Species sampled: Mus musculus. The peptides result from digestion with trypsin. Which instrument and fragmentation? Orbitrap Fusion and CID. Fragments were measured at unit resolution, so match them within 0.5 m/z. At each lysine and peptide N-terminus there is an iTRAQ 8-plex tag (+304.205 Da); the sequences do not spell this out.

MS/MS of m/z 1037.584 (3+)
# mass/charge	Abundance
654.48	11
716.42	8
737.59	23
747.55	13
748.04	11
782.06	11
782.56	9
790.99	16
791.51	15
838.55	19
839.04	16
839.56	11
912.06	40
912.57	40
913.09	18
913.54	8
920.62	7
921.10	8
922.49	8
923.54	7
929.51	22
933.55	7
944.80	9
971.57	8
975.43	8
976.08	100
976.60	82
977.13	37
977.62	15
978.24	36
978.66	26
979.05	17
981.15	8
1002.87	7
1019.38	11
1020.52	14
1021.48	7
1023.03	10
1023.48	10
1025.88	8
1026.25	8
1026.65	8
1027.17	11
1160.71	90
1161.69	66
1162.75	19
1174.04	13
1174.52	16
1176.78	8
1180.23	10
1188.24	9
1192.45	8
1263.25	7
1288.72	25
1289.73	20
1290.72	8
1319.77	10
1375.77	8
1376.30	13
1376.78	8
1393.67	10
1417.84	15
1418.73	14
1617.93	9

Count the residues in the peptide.
A total of 22 residues.

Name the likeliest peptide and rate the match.
1. KPSSVSLWSLEQPFSIELIEGR (prob. 99%)

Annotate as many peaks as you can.
m/z 654.48: b7++
m/z 716.42: y6
m/z 737.59: b1
m/z 747.55: b8++
m/z 790.99: b9++
m/z 912.06: b11++
m/z 976.08: b12++
m/z 1002.87: y17++
m/z 1160.71: y10
m/z 1161.69: y10 iso1
m/z 1176.78: b6-H2O
m/z 1288.72: y11
m/z 1289.73: y11 iso1
m/z 1375.77: b19++
m/z 1417.84: y12
m/z 1418.73: y12 iso1
m/z 1617.93: y14

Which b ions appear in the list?
b1, b7, b8, b9, b11, b12 and b19.

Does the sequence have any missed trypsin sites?
None were missed.

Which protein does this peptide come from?
Phosphatidylinositol 4,5-bisphosphate 3-kinase catalytic subunit delta isoform (Pik3cd, O35904), residues 310 to 331; the same sequence is also encoded elsewhere (other genes: 1).